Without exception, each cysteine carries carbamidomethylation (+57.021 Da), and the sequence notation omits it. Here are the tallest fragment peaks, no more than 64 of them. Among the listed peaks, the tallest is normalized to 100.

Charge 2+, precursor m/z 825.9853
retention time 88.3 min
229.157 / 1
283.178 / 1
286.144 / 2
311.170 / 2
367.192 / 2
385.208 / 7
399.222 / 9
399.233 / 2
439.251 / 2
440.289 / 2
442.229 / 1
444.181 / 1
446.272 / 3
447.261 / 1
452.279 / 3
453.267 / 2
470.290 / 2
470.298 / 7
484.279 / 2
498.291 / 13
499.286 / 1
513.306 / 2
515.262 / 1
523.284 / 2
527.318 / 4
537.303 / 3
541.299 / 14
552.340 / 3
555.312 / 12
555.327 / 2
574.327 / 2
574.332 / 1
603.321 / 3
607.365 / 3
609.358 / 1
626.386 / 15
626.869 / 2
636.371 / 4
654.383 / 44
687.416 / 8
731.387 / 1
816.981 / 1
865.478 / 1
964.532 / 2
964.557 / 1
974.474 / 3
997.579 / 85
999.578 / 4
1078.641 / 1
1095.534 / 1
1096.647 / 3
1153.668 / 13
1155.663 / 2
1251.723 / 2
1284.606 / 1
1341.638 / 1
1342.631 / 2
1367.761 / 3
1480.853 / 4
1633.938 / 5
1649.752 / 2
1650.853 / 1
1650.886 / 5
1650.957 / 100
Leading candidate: LGLDVGVPNVLQTVAR (confidence 0.99)
Formula: C73H127N21O22
Precursor mass error: +5.8 ppm
Bond coverage: 10 of 15
Measured neutral mass: 1649.956 Da
What each peak is: [(446.272, "y4"), (574.332, "y5"), (687.416, "y6"), (997.579, "y9"), (499.286, "y9++"), (1096.647, "y10"), (1153.668, "y11"), (626.869, "y12++"), (1367.761, "y13"), (1480.853, "y14"), (399.222, "b4"), (498.291, "b5"), (555.312, "b6"), (654.383, "b7"), (865.478, "b9"), (964.557, "b10"), (1078.641, "y10-H2O"), (537.303, "b6-H2O"), (636.371, "b7-H2O"), (470.298, "a5"), (527.318, "a6"), (626.386, "a7"), (816.981, "prec-H2O++"), (1650.957, "prec"), (311.170, "VPN internal"), (385.208, "GLDV internal")]

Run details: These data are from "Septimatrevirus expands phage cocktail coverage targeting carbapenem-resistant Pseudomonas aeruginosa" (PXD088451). Cleavage enzyme: trypsin. The mass spectrometer was timsTOF HT.